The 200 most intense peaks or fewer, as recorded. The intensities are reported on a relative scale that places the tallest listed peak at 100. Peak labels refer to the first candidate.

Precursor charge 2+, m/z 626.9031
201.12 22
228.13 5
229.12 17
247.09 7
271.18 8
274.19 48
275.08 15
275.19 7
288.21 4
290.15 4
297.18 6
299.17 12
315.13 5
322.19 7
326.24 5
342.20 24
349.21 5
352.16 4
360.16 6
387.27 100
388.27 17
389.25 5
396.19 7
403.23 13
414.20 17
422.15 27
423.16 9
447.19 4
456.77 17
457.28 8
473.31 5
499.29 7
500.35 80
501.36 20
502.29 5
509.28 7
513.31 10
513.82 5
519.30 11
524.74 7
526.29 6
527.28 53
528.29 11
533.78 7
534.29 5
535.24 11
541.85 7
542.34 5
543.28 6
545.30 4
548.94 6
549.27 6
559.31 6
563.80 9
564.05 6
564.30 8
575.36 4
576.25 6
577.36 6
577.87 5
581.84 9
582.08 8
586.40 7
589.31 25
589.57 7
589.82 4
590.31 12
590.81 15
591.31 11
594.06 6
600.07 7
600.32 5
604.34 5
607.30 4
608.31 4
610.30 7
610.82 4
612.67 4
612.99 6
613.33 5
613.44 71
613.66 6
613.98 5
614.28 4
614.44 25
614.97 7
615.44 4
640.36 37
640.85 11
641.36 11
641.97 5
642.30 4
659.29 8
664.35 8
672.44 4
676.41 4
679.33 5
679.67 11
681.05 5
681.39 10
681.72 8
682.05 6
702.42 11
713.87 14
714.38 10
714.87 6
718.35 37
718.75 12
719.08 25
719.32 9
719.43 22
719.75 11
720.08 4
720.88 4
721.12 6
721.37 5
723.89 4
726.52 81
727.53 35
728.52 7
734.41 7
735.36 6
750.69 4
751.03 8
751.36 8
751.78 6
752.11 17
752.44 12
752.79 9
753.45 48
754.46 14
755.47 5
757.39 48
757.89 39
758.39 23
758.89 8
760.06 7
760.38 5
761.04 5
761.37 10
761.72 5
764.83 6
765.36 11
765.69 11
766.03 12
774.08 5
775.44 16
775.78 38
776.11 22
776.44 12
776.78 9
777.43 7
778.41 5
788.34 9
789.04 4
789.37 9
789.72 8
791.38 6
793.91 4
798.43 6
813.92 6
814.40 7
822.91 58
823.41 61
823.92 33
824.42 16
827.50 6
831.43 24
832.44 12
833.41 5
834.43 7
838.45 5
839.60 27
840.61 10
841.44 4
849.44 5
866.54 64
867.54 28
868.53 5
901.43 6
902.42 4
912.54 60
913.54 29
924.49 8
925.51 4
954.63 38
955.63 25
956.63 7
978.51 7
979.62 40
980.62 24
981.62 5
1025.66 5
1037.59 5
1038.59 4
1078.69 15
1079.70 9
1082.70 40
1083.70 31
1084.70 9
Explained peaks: int(DI-CO) at 201.12, b3 at 228.13, int(DI) at 229.12, a4 at 271.18, y2 at 274.19, y2 isotope at 275.19, b4 at 299.17, int(AGAD) at 315.13, int(LIV) at 326.24, int(DIL) at 342.20, y3 at 387.27, y3 isotope at 388.27, b5-H2O at 396.19, b5 at 414.20, a6 at 499.29, y4 at 500.35, y4 isotope at 501.36, b6 at 527.28, b6 isotope at 528.29, y10^2 at 541.85, y11^2 at 577.36, y11^2 isotope at 577.87, y5 at 613.44, y6 at 726.52, y6 isotope at 727.53, y6 2nd isotope at 728.52, b8 at 753.45, b8 isotope at 754.46, b8 2nd isotope at 755.47, y7 at 839.60, y7 isotope at 840.61, b9 at 866.54, b9 isotope at 867.54, b9 2nd isotope at 868.53, y8 at 954.63, y8 isotope at 955.63, b10 at 979.62, b10 isotope at 980.62, b10 2nd isotope at 981.62, y9 at 1025.66, b11 at 1078.69, y10 at 1082.70, y10 isotope at 1083.70, y10 2nd isotope at 1084.70
Putative IDs:
  VAGADILLLIVR [0.99]
Molecular formula: C58H105N15O15
Calculated monoisotopic mass: 1251.7915 Da
Precursor error: +0.2 ppm
Share of listed intensity explained: 41%
Cleavages seen: 11 of 11
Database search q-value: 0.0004
Measured neutral mass: 1251.792 Da
Residues the ladder does not order: none

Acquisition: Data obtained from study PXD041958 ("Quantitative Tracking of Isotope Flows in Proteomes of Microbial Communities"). Experimental condition: organism: acid mine drainage microbial community; material: biofilm; time: time point 0; setting: laboratory bioreactor, 40 °C, aerobic. For digestion, trypsin was used. Setup: LTQ Orbitrap Velos, CID.